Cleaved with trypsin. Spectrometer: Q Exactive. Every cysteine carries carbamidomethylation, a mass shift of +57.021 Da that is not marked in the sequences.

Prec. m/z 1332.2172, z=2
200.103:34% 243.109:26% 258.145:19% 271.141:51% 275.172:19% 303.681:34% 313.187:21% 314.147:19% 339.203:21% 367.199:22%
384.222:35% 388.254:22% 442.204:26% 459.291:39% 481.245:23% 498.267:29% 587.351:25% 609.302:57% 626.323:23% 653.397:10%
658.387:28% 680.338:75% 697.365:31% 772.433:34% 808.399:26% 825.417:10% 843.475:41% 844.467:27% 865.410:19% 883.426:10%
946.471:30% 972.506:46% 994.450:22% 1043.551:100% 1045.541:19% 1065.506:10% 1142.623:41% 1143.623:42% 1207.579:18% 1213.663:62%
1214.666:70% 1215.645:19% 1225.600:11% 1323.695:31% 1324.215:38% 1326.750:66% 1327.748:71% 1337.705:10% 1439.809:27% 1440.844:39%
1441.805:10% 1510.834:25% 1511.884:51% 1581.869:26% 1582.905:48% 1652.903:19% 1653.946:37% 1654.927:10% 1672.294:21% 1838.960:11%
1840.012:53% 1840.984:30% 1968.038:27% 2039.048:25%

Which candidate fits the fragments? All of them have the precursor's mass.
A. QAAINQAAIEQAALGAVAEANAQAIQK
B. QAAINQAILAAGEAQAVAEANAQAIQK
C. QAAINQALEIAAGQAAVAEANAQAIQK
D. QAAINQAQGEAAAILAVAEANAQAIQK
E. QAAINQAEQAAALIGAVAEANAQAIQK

Candidate D. b and y ion matches: 17 for A, 17 for B, 17 for C, 25 for D and 17 for E.

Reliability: very strong
Fragment assignments:
* 200.103 = b2
* 243.109 = internal NQ
* 258.145 = y2-17
* 271.141 = b3
* 275.172 = y2
* 313.187 = internal QAI
* 314.147 = internal NQA
* 367.199 = b4-17
* 384.222 = b4
* 388.254 = y3
* 442.204 = internal NQAQ
* 459.291 = y4
* 481.245 = b5-17
* 498.267 = b5
* 587.351 = y5
* 609.302 = b6-17
* 626.323 = b6
* 658.387 = y6
* 680.338 = b7-17
* 697.365 = b7
* 772.433 = y7
* 808.399 = b8-17
* 825.417 = b8
* 843.475 = y8
* 865.410 = b9-17
* 972.506 = y9
* 994.450 = b10-17
* 1043.551 = y10
* 1065.506 = b11-17
* 1142.623 = y11
* 1143.623 = y11+i
* 1207.579 = b13-17
* 1213.663 = y12
* 1214.666 = y12+i
* 1323.695 = precursor-17^2
* 1326.750 = y13
* 1327.748 = y13+i
* 1337.705 = b14
* 1439.809 = y14
* 1510.834 = y15
* 1581.869 = y16
* 1652.903 = y17
* 1838.960 = y19